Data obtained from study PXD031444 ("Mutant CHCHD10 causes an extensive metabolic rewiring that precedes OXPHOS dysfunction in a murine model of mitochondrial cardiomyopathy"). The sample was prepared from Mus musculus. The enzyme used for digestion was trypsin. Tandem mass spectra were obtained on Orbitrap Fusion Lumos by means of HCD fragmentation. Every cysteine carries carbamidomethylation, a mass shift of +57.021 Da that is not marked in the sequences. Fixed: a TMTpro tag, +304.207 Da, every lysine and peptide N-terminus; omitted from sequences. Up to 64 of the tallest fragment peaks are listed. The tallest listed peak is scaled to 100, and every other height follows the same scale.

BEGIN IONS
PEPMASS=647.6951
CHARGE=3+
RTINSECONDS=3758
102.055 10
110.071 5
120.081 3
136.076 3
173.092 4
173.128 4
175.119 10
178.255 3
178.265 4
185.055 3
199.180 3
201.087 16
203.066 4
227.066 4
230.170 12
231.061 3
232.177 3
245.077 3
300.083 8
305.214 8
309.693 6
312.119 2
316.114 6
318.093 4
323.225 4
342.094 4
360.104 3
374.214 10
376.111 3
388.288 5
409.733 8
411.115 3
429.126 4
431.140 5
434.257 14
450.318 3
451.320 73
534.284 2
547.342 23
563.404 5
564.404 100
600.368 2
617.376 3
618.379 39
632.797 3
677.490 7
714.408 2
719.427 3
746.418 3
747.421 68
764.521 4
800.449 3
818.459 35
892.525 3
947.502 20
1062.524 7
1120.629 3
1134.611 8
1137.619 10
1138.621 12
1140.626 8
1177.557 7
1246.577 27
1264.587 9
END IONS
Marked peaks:
102.055,imm E
173.092,int AE-CO
185.055,int DS-H2O
201.087,int AE
203.066,int DS
231.061,int DD
245.077,int Q(deam)D
300.083,int DDS-H2O
305.214,tag ion
316.114,int AQ(deam)D
318.093,int DDS
360.104,int Q(deam)DD
431.140,int AQ(deam)DD
434.257,b1
451.320,y1
547.342,b2
564.404,y2
600.368,b3-H2O
618.379,b3
677.490,y3
719.427,a4
747.421,b4
764.521,y4
800.449,b5-H2O
818.459,b5
947.502,b6
1062.524,b7
1177.557,b8
1246.577,b9-H2O
1264.587,b9
Peptide candidates:
1) ELAEAQ(deam)DDSILK	secure
Modifications: deamidation on Q6 | Formula: C72[13C]14H143N15[15N]4O30 | Precursor error: +1.8 ppm | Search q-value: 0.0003 | Source protein: ATP synthase F(0) complex subunit e, mitochondrial (Atp5me, Q06185) | Residues: 60-71 | Measured neutral mass: 1940.063 Da